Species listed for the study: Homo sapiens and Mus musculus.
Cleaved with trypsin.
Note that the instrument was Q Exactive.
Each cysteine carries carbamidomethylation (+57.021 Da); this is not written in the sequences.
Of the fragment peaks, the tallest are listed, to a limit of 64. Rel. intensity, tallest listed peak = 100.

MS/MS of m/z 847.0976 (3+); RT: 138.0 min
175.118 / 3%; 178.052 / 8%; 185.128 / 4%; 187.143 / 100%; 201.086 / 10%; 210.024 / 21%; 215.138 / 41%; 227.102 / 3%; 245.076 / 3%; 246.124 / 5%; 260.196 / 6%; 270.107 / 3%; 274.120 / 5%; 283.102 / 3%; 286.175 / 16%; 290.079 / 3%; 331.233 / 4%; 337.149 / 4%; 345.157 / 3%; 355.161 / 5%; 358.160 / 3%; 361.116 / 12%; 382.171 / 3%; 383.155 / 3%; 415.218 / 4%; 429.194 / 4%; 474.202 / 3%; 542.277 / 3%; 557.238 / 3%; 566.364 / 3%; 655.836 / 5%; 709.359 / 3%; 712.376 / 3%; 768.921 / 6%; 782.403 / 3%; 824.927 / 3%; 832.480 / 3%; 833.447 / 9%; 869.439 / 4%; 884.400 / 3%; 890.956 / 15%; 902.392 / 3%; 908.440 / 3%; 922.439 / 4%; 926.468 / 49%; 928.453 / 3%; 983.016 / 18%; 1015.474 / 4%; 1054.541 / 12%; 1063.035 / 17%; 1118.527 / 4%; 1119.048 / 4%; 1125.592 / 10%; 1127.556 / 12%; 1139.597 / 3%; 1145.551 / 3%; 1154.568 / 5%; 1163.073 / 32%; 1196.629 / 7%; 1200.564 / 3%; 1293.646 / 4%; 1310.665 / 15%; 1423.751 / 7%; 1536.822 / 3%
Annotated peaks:
185.128,internal IA
187.143,a2
201.086,internal AE
215.138,b2
245.076,internal DE
246.124,internal CL-CO
260.196,y2
274.120,internal CL
286.175,b3
290.079,internal EC
331.233,y3
345.157,internal CLA
358.160,internal DEL
361.116,internal AEC
415.218,b4
429.194,internal LADE
474.202,internal IAEC
557.238,b5-H2O
655.836,y13++
712.376,y14++
768.921,y15++
782.403,y7
824.927,y16-NH3++
833.447,y16++
869.439,y8
890.956,y17++
908.440,y9-H2O
926.468,y9
983.016,y19++
1054.541,y10
1063.035,y20++
1119.048,y21-NH3++
1125.592,y11
1127.556,y21++
1154.568,y22-NH3++
1163.073,y22++
1196.629,y12
1293.646,y13-NH3
1310.665,y13
1423.751,y14
1536.822,y15
Putative IDs:
* TIAECLADELINAAKGSSNSYAIK | 99%
Mods: only the fixed ones
Elemental formula: C108H179N29O39S
Backbone bonds with an ion: 17 of 23
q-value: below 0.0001
Precursor neutral mass: 2538.271 Da
Stretches of unproven order: T1-I2, L6-A7, S18-Y21, I23-K24